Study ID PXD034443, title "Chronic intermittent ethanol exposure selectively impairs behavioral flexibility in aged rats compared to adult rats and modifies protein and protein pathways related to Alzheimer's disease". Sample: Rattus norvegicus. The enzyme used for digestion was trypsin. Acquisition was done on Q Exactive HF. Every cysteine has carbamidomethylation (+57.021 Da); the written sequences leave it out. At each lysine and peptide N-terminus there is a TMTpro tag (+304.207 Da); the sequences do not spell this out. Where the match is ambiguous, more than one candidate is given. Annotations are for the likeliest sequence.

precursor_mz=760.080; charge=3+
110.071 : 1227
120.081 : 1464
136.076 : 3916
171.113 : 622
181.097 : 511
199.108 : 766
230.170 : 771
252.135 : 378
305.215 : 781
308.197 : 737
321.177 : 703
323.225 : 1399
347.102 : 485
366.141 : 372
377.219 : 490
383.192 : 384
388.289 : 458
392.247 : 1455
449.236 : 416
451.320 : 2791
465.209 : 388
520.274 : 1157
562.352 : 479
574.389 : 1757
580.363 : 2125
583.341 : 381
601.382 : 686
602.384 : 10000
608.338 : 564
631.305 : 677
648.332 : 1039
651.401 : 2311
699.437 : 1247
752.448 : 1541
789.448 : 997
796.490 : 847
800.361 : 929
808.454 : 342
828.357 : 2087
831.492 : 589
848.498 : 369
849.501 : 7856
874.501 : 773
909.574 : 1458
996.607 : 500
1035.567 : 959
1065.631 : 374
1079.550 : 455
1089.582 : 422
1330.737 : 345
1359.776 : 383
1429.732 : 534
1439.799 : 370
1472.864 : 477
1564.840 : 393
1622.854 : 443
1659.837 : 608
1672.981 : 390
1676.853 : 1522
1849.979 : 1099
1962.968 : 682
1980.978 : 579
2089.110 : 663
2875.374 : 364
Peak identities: 171.11 int. PT-CO | 181.10 int. PT-H2O | 199.11 int. PT | 305.22 cleaved tag | 308.20 int. PLP | 347.10 int. CGE | 392.25 b1 | 451.32 y1 | 562.35 y2-H2O | 574.39 a3 | 580.36 y2 | 602.38 b3 | 651.40 y3 | 699.44 b4 | 752.45 y4 | 796.49 b5 | 831.49 y5-H2O | 849.50 y5 | 909.57 b6 | 996.61 b7 | 1035.57 y7 | 1065.63 b8-H2O | 1429.73 b11 | 1659.84 y13-NH3 | 1676.85 y13
Peptide: SPLPPLSSCGEPTAEK (high, 99%)
PTMs: only the fixed ones | Explained intensity: 59% | Bonds covered: 12 of 15 | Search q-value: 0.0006 | Specificity: one end was not made by the enzyme | Order taken from the database: P2-L3, S8-C9, G10-E11